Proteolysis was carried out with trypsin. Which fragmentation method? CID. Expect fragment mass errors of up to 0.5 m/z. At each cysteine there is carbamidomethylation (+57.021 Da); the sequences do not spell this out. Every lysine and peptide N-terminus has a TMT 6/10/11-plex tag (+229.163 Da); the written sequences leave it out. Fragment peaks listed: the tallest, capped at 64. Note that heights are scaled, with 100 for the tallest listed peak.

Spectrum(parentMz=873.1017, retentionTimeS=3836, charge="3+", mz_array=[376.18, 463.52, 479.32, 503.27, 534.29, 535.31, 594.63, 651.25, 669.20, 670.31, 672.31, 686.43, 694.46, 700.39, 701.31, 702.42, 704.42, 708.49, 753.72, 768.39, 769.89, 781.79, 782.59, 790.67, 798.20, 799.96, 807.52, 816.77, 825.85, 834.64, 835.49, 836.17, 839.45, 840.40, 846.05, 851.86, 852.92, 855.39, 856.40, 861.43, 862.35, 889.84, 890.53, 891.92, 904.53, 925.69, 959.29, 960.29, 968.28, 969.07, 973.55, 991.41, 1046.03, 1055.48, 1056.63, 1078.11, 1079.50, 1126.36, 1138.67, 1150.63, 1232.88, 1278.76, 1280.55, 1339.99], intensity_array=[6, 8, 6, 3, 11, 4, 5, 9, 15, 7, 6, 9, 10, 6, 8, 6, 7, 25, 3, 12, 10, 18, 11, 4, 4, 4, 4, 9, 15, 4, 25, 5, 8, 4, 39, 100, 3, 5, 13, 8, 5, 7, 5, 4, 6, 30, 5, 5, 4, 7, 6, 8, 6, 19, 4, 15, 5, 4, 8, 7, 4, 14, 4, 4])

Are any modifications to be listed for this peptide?
Yes. Reportable: oxidation on M16.

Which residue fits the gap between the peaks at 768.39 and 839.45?
The difference is 71.06, which corresponds to alanine (A), residue mass 71.04.

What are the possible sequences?
WANAYPFAQHFSEASM[Oxidation]ASK (confidence 0.99)

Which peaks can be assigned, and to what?
376.18 → y1+
534.29 → y3+
535.31 → y3+ isotope
672.31 → b4+
708.49 → b10++
768.39 → y5+
769.89 → y12++
781.79 → b11++
816.77 → b12-H2O++ or b12-NH3++
825.85 → b12++
835.49 → b5+
839.45 → y6+
840.40 → y6+ isotope
889.84 → b13++
891.92 → y14++
925.69 → b14++
969.07 → b15++
973.55 → y15++
1055.48 → y8+
1056.63 → y8+ isotope
1078.11 → b17++
1079.50 → b7+
1150.63 → b8+
1278.76 → b9+